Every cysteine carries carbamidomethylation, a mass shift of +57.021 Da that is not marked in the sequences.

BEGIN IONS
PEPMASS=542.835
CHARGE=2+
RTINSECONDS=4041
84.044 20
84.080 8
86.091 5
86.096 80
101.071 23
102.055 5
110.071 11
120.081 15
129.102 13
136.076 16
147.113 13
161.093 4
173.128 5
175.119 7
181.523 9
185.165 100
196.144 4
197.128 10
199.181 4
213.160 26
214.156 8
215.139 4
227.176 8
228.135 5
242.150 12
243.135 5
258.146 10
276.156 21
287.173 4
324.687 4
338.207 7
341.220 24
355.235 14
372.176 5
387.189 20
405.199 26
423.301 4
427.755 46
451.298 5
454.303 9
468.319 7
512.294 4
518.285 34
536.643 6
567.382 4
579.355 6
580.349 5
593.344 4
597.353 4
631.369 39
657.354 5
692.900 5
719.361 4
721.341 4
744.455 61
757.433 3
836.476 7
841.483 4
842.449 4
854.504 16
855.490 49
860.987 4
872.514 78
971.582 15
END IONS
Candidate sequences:
  LVQLLIEEK	99%
Chemical formula: C50H89N11O15 | Bonds covered: 8 of 8 | Protein: ADA2-A transcriptional co-activator SAGA component (TGME49_217050, A0A125YNL9) | Position in protein: 825-833 | Species: Toxoplasma gondii | Precursor neutral mass: 1083.655 Da
Marked peaks: 185.165 -> a2; 86.096 -> imm(L/I); 872.514 -> y7; 744.455 -> y6; 855.490 -> y7-NH3; 427.755 -> y7-H2O++; 631.369 -> y5; 518.285 -> y4; 213.160 -> b2; 405.199 -> y3; 341.220 -> b3; 101.071 -> imm(Q); 276.156 -> y2; 387.189 -> y3-H2O; 84.044 -> imm(E-H2O); 854.504 -> y7-H2O; 971.582 -> y8; 355.235 -> internal QLL; 147.113 -> y1; 129.102 -> y1-H2O; 242.150 -> internal QL; 258.146 -> y2-H2O; 454.303 -> b4; 227.176 -> internal LL; 84.080 -> imm(K-NH3); 214.156 -> internal QL-CO; 468.319 -> internal QLLI; 102.055 -> imm(E); 372.176 -> internal IEE; 243.135 -> internal IE; 228.135 -> internal VQ; 215.139 -> internal IE-CO; 199.181 -> internal LL-CO; 567.382 -> b5

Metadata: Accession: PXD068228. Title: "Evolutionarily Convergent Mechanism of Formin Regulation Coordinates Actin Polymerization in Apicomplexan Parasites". The sample analysed here came from Toxoplasma gondii ME49. Digest: trypsin. Acquired on Orbitrap Eclipse.